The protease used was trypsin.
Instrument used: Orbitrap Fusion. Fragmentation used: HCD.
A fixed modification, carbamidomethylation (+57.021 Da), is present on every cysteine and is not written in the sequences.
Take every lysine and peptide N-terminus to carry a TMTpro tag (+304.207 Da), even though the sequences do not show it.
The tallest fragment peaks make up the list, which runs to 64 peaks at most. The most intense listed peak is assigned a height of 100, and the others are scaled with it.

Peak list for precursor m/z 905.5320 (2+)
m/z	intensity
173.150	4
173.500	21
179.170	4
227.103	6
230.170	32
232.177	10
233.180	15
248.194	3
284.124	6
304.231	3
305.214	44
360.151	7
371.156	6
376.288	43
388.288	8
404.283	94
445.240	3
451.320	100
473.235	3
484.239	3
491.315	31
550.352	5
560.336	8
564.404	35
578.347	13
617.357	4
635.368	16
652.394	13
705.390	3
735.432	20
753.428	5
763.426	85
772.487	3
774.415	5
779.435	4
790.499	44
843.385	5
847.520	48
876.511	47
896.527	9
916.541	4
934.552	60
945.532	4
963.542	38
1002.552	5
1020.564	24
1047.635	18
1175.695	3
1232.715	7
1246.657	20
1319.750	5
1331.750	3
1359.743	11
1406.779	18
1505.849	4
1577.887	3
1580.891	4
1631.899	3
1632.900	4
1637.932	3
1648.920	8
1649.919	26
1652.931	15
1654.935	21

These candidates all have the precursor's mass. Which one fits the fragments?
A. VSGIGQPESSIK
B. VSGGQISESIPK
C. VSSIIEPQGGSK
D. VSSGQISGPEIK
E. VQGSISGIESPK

D.

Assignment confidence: 0.99
Fragment matches:
227.103  internal-PE
284.124  internal-GPE
305.214  cleaved tag
360.151  internal-SSGQ
371.156  internal-SGPE
376.288  a1
404.283  b1
451.320  y1
491.315  b2
550.352  a3
560.336  b3-H2O
564.404  y2
578.347  b3
617.357  b4-H2O
635.368  b4
735.432  a5
763.426  b5
772.487  y4-H2O
790.499  y4
847.520  y5
876.511  b6
896.527  prec-H2O++
916.541  y6-H2O
934.552  y6
945.532  b7-H2O
963.542  b7
1002.552  b8-H2O
1020.564  b8
1047.635  y7
1175.695  y8
1232.715  y9
1246.657  b10
1319.750  y10
1331.750  a11
1359.743  b11
1406.779  y11